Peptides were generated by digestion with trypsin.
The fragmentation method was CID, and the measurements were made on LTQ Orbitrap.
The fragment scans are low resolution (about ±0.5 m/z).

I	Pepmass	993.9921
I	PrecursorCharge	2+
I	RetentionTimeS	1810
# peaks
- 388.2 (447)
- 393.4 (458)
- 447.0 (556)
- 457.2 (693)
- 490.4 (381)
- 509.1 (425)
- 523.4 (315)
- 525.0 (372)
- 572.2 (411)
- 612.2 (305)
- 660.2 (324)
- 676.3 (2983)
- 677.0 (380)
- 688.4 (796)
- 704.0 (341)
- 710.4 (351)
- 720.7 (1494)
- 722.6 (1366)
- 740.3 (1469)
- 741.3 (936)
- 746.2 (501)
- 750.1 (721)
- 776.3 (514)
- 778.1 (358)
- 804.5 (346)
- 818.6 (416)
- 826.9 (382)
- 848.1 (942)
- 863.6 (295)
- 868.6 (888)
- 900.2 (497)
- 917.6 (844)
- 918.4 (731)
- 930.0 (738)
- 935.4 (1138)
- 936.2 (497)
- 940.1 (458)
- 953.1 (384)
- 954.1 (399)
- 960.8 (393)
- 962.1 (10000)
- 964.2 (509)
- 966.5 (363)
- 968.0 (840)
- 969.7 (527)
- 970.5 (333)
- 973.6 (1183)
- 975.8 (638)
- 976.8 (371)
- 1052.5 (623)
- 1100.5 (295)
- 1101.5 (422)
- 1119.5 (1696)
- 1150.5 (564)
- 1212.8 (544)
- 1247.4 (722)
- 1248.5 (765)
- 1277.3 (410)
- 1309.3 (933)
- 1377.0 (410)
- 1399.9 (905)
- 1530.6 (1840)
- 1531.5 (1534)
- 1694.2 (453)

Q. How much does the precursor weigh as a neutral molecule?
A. Result 1985.970 Da; calc: (m/z − 1.00728) × 2.

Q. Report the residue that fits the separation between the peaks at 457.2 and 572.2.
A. Observed difference: 115.0. Matching residue: aspartate (D). Residue mass: 115.0.

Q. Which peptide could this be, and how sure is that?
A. GIVYDC[+57.0215]GGLALKPADYM[+15.9949]K
ID confidence: 99%
Lower-ranked matches: none in contention

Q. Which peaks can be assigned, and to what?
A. 457.2 is y3, 572.2 is y4, 720.7 is y13^2, 740.3 is y6, 935.4 is b9, 936.2 is b9 isotope, 1052.5 is y9, 1101.5 is b11-H2O, 1119.5 is b11, 1530.6 is b15, 1531.5 is b15 isotope

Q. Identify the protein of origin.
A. Aminopeptidase, putative (Tb11.02.4440, Q385B0), residues 290 to 307.

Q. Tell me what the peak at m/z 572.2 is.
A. The peak at m/z 572.2 belongs to y4, i.e. the last 4 residues (DYMK), charge 1+.

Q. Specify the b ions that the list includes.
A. b9, b11 and b15.

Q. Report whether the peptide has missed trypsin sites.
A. None present.